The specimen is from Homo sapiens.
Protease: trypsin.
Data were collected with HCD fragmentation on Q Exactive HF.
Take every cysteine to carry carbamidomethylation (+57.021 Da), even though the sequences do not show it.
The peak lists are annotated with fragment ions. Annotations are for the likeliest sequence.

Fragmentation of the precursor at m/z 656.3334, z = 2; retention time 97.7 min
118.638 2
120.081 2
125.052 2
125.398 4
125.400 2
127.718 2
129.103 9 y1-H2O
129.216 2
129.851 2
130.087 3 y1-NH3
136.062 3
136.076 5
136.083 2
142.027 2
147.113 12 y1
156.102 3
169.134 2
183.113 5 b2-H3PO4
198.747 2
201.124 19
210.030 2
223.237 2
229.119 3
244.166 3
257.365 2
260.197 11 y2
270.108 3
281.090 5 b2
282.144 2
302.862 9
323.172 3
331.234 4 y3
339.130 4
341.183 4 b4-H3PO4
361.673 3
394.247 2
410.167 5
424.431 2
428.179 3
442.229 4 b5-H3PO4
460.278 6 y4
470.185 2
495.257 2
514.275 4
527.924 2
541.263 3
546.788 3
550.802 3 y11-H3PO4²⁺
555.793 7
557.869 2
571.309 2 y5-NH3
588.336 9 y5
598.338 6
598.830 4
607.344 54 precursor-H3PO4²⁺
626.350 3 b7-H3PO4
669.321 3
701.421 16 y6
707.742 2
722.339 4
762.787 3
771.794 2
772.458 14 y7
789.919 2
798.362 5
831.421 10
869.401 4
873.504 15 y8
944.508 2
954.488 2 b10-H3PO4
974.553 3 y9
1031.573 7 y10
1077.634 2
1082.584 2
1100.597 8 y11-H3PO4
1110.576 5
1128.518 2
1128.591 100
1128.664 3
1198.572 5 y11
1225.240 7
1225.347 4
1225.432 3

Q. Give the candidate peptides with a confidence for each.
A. IS[+79.9663]GTTALQEALK 99%

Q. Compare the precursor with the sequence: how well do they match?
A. Taking 656.3314 as the calculated m/z, the error equals +3.0 ppm.